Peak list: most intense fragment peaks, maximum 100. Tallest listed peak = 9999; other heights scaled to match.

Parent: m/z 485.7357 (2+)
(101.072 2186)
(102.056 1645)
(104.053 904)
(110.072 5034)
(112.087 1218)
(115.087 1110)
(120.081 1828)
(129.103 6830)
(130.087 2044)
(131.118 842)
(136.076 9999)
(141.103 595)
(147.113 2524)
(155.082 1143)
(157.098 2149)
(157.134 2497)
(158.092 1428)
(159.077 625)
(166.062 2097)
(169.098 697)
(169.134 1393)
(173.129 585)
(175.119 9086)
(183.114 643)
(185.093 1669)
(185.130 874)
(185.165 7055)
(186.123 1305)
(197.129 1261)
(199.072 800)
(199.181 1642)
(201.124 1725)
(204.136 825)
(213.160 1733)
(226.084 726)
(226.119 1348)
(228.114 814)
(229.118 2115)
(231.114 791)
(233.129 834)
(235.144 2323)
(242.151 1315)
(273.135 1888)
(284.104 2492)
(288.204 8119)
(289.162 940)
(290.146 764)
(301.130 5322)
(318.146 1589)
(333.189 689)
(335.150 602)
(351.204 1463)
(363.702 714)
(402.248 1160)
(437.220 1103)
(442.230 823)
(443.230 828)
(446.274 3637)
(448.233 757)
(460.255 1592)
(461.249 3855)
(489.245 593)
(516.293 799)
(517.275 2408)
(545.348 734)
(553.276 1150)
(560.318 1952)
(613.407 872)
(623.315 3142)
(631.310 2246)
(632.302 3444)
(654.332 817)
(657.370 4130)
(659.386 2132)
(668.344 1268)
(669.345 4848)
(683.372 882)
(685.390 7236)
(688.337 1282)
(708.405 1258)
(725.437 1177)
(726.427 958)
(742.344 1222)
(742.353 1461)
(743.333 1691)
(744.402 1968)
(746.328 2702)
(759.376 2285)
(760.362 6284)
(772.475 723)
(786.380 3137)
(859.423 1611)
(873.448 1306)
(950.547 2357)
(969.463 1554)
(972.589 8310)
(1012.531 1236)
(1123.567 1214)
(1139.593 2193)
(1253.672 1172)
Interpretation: SPYYSPTR, 0.95
Molecular formula: C44H63N11O14
Theoretical neutral mass: 969.4556 Da
Precursor error: +1.3 ppm
Intensity explained: 16%
Bonds covered: 4 of 7
From protein: PSP1 C-terminal domain-containing protein (Tb10.6k15.1070, Q38A41)
Residues: 61-68
Residues whose order the peaks leave open: S1-P2, S5-T7
Peak identities:
136.08: Imm-Y
175.12: y(1)
623.32: y(5)
786.38: y(6)
157.10: a(2)
185.09: b(2)
460.26: y(4)
158.09: y(1)-NH3
112.09: Imm-R-NH3
443.23: y(4)-NH3

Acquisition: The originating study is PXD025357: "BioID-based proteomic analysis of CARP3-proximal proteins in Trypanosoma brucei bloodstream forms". The biological material was derived from Trypanosoma brucei. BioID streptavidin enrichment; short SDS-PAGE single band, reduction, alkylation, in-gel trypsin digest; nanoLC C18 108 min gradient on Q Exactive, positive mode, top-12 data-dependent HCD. Conditions of this sample: material: cells; time: bloodstream form. The sample was digested using trypsin. Run on Q Exactive. Processing: isotope clusters collapsed and converted to charge 1; other peaks left as measured.